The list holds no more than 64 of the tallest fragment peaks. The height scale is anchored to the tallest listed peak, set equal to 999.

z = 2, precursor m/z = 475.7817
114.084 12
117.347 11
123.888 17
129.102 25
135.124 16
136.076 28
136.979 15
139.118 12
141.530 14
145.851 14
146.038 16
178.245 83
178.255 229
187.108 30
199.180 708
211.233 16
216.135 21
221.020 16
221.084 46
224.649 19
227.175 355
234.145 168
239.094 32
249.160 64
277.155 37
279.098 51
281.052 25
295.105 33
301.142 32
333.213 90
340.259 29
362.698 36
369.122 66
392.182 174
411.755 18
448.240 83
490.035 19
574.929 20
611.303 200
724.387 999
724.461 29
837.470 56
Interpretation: LLIYAASSL (probable, 95%)
Modifications: none
Theoretical neutral mass: 949.5484 Da
Precursor mass error: +0.4 ppm
Share of listed intensity explained: 65%
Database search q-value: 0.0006
Neutral mass: 949.549 Da
Residues whose order the peaks leave open: A5-L9
Fragment ions:
448.240	y5
611.303	y6
724.387	y7
837.470	y8
227.175	b2
340.259	b3
199.180	a2
249.160	IY-CO internal
277.155	IY internal
136.076	immonium Y

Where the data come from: This sample is of Homo sapiens origin. The sample: material: blood plasma IgG; clinical group: healthy control. Enzyme used for proteolysis: trypsin. MS/MS on Orbitrap Fusion Lumos, fragmentation by HCD.